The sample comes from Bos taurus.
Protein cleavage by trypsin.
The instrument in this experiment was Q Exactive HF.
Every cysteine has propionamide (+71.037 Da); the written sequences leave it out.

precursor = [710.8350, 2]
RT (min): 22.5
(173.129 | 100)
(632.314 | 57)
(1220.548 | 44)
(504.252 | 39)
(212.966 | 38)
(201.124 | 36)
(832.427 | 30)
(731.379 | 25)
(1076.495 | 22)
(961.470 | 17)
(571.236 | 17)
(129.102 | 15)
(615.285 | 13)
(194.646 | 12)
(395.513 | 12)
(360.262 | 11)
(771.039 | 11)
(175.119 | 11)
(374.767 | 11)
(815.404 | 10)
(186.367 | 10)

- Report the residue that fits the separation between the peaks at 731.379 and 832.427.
  It works out to 101.048, which fits threonine (T) (residue mass 101.048).

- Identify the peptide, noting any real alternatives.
    SIGSDETVQGQGSR (almost certain, 99%)

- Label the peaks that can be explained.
  173.13 [a2] | 632.31 [y6] | 1220.55 [y12] | 504.25 [y5] | 201.12 [b2] | 832.43 [y8] | 731.38 [y7] | 1076.50 [y10] | 961.47 [y9] | 571.24 [b6-18] | 615.29 [y6-17] | 175.12 [y1] | 815.40 [y8-17]

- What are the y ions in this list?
  y1, y5, y6, y7, y8, y9, y10 and y12.

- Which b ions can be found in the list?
  b2.

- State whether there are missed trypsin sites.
  No missed sites.

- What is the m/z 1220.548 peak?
  The peak at m/z 1220.548 is y12: the last 12 residues (GSDETVQGQGSR), charge 1+.